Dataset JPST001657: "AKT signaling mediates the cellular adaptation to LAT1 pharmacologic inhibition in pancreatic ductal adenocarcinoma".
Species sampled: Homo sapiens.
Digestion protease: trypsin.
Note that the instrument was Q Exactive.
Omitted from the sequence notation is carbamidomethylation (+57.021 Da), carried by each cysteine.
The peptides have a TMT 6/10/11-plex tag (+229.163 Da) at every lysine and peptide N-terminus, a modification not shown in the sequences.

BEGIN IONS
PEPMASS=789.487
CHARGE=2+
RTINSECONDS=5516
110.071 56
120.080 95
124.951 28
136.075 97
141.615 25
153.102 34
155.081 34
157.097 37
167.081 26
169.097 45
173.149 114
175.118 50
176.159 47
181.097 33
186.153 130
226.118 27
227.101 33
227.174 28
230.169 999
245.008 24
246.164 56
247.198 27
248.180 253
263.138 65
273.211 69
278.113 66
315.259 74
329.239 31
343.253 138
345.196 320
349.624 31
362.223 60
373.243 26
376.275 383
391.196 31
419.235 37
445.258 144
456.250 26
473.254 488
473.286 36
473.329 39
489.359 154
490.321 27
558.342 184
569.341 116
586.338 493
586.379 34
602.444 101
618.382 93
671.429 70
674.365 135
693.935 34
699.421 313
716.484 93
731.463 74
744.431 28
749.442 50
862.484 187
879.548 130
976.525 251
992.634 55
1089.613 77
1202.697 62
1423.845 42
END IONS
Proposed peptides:
1. DQLIYNLLK (confidence 99%)
Modifications: only the fixed ones | Molecular formula: C68[13C]8H126N14[15N]2O19 | Calculated monoisotopic mass: 1576.9594 Da | Backbone bonds with an ion: 8 of 8 | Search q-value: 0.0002 | From protein: L-lactate dehydrogenase A chain (LDHA, P00338) | Protein positions: 6-14 | Protein's organism: Homo sapiens | Neutral mass: 1576.959 Da
Annotation:
376.28  y1
489.36  y2
602.44  y3
716.48  y4
879.55  y5
992.63  y6
345.20  b1
473.25  b2
586.34  b3
699.42  b4
862.48  b5
976.53  b6
1089.61  b7
1202.70  b8
445.26  a2
558.34  a3
671.43  a4
227.17  internal LI
278.11  internal YN
391.20  internal IYN
136.08  imm Y
230.17  intact tag